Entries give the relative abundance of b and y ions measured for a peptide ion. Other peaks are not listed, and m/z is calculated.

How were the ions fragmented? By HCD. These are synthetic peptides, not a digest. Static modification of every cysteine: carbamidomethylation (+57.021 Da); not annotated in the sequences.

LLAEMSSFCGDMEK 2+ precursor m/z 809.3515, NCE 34
147.113 29 y1
227.175 100 b2
276.155 11 y2
298.213 28 b3
407.196 21 y3
427.255 16 b4
522.223 7 y4
579.244 29 y5
739.275 42 y6
886.343 31 y7
973.375 34 y8
1060.407 68 y9
1191.448 40 y10
1320.490 22 y11
1391.528 46 y12

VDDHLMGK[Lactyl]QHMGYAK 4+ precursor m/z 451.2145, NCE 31
147.113 72 y1
215.103 5 b2
218.150 22 y2
234.098 1 b4^2
285.141 1 y5^2
323.488 1 b8^3
353.671 11 y6^2
356.160 1 b6^2
366.175 17 b9^3
381.213 6 y3
417.700 1 y7^2
438.235 19 y4
445.890 8 y11^3
455.541 1 b11^3
467.188 7 b4
491.576 36 y12^3
517.758 10 y8^2
529.918 19 y13^3
546.269 43 y9^2
568.261 100 y14^3
569.275 35 y5
580.273 3 b5
611.789 50 y10^2
668.331 39 y11^2
682.808 1 b11^2
706.334 18 y6
736.860 1 y12^2
834.393 7 y7
1034.509 1 y8
1091.530 5 y9
1096.509 1 b9
1335.655 1 y11

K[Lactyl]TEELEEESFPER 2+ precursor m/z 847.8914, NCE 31
175.119 56 y1
302.171 63 b2
304.162 10 y2
401.214 100 y3
431.214 49 b3
548.283 38 y4
560.256 46 b4
574.254 1 b9^2
635.315 72 y5
673.340 15 b5
697.310 2 y11^2
764.357 37 y6
802.383 3 b6
893.400 62 y7
931.425 6 b7
1022.443 96 y8
1135.527 90 y9
1264.569 61 y10
1294.568 1 b10
1393.612 91 y11
1494.659 35 y12

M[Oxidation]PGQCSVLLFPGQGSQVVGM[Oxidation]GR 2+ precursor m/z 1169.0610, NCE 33
175.119 8 y1
232.140 8 y2
245.095 6 b2
430.175 11 b4
436.197 15 y4
535.266 7 y5
849.425 7 y8
1188.579 100 y12
1335.647 50 y13
1448.731 23 y14
1561.816 24 y15

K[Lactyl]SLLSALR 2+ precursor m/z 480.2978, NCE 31
175.119 36 y1
288.155 42 b2
288.203 5 y2
301.181 3 b5^2
336.724 1 y6^2
359.240 12 y3
401.239 41 b3
446.272 82 y4
514.324 3 b4
559.356 67 y5
672.393 1 b6
672.440 100 y6
759.472 92 y7
785.477 1 b7

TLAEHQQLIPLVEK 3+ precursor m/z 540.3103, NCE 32
147.113 56 y1
215.139 59 b2
276.155 31 y2
286.176 10 b3
293.184 7 y5^2
340.672 2 b6^2
349.726 1 y6^2
375.224 28 y3
404.701 11 b7^2
415.219 7 b4
461.243 6 b8^2
488.308 19 y4
552.278 3 b5
566.311 3 b10^2
585.361 100 y5
602.856 26 y10^2
667.377 3 y11^2
698.445 21 y6
702.896 57 y12^2
759.438 22 y13^2
808.395 18 b7
811.529 15 y7
921.479 20 b8
939.587 7 y8
1067.646 7 y9
1131.616 1 b10

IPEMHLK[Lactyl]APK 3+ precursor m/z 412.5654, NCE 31
147.113 23 y1
211.144 8 b2
244.166 38 y2
314.705 2 y5^2
315.203 26 y3
361.189 1 b6^2
383.235 14 y6^2
448.755 12 y7^2
471.227 3 b4
513.276 14 y8^2
515.319 13 y4
545.292 1 b9^2
561.802 100 y9^2
608.286 12 b5
628.403 17 y5
765.462 22 y6
896.502 22 y7
921.486 1 b7
1025.545 5 y8

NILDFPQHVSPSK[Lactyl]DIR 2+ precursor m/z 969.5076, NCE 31
175.119 29 y1
228.134 82 b2
288.203 72 y2
341.218 100 b3
403.230 5 y3
456.245 34 b4
483.246 7 b8^2
555.799 10 y9^2
603.314 7 b5
624.822 1 b11^2
668.354 20 y11^2
690.378 1 y5
700.366 6 b6
741.889 15 y12^2
787.431 35 y6
799.402 6 y13^2
828.425 2 b7
855.944 12 y14^2
874.463 36 y7
882.452 1 b15^2
912.486 2 y15^2
965.484 1 b8
973.531 12 y8
1064.552 10 b9
1110.590 20 y9
1151.584 7 b10
1238.649 3 y10
1248.637 1 b11
1335.702 34 y11
1482.770 5 y12
1535.785 1 b13
1597.797 1 y13
1710.881 3 y14

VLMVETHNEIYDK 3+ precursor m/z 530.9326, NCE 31
147.113 87 y1
213.160 99 b2
262.140 68 y2
334.169 1 y5^2
344.200 12 b3
425.203 58 y3
443.269 3 b4
459.719 16 y7^2
462.734 6 b8^2
510.243 54 y8^2
527.255 3 b9^2
538.287 20 y4
574.765 30 y9^2
624.299 100 y10^2
667.330 11 y5
673.359 16 b6
689.819 96 y11^2
746.361 20 y12^2
781.373 32 y6
810.418 1 b7
918.432 36 y7
924.461 5 b8
1019.479 55 y8
1148.522 41 y9
1247.590 14 y10

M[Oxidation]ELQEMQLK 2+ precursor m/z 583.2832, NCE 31
147.113 56 y1
260.197 40 y2
277.085 96 b2
388.255 18 y3
388.702 2 y6^2
390.169 92 b3
445.244 5 y7^2
518.228 11 b4
519.296 48 y4
647.271 12 b5
648.339 68 y5
776.397 100 y6
778.311 2 b6
889.481 78 y7
906.370 3 b7
1018.524 15 y8
1019.454 1 b8

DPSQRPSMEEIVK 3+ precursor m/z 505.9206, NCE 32
147.113 89 y1
213.087 22 b2
246.181 58 y2
292.643 5 b5^2
300.119 5 b3
359.265 8 y3
418.215 9 y7^2
466.742 4 y8^2
544.792 5 y9^2
608.821 24 y10^2
617.350 12 y5
652.337 100 y11^2
681.331 1 b6
685.324 4 b12^2
700.864 9 y12^2
748.391 9 y6
835.423 1 y7
932.476 1 y8
1157.489 5 b10

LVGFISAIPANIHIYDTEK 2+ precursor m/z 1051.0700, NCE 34
147.113 16 y1
213.160 30 b2
270.181 30 b3
417.250 20 b4
655.293 12 y5
688.403 9 b7
768.377 6 y6
905.436 17 y7
1018.520 8 y8
1203.600 7 y10
1300.653 100 y11
1413.737 12 y12
1484.774 13 y13
1571.806 19 y14